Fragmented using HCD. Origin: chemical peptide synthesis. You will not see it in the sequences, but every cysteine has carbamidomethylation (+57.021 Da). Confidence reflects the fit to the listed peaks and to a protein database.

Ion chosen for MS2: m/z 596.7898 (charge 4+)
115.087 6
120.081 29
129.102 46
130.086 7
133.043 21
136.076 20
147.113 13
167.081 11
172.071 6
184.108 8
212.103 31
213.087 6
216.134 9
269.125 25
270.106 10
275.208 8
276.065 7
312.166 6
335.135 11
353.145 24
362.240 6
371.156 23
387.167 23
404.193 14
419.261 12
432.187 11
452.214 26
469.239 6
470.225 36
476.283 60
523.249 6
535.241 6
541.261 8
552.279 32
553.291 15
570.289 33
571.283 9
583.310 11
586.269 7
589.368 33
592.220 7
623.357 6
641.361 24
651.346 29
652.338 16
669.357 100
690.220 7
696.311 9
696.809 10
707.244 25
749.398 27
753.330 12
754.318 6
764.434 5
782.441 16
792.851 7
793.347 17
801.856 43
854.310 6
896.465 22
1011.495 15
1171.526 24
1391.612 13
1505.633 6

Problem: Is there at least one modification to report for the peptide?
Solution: No, nothing to report.

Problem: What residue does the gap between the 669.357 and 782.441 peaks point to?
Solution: The interval measures 113.084 and matches leucine or isoleucine (L/I), residue mass 113.084.

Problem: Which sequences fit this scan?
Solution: KAPDGTVIPNGYCDFCLGGSKK [very strong, 99%]

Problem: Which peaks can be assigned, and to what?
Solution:
y1	147.113
y2	275.208
y3	362.240
y4	419.261
y5	476.283
y6	589.368
y7	749.398
y8	896.465
y9	1011.495
y10	1171.526
y10^2	586.269
y12	1391.612
y12^2	696.311
y13^2	753.330
y14^2	801.856
b5	469.239
b6	570.289
b7	669.357
b8	782.441
y1-H2O	129.102
y1-NH3	130.086
y14-H2O^2	792.851
y14-NH3^2	793.347
b5-NH3	452.214
b6-H2O	552.279
b7-H2O	651.346
b8-H2O	764.434
a7	641.361
int(NG)	172.071
int(PN-CO)	184.108
int(PN)	212.103
int(PD)	213.087
int(SK)	216.134
int(PNG)	269.125
int(CD)	276.065
int(NGY)	335.135
int(PDGT)	371.156
int(PNGY)	432.187
int(PDGTV)	470.225
int(PDGTVI)	583.310
int(PNGYC)	592.220
int(PNGYCD)	707.244
imm F	120.081
imm C(cam)	133.043
imm Y	136.076
y12^2 iso1	696.809

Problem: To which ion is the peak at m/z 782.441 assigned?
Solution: At m/z 782.441 the ion is b8, which denotes the first 8 residues (KAPDGTVI), charge 1+.

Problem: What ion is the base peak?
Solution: Ion: b7. m/z: 669.357. Corresponds to the first 7 residues (KAPDGTV), charge 1+.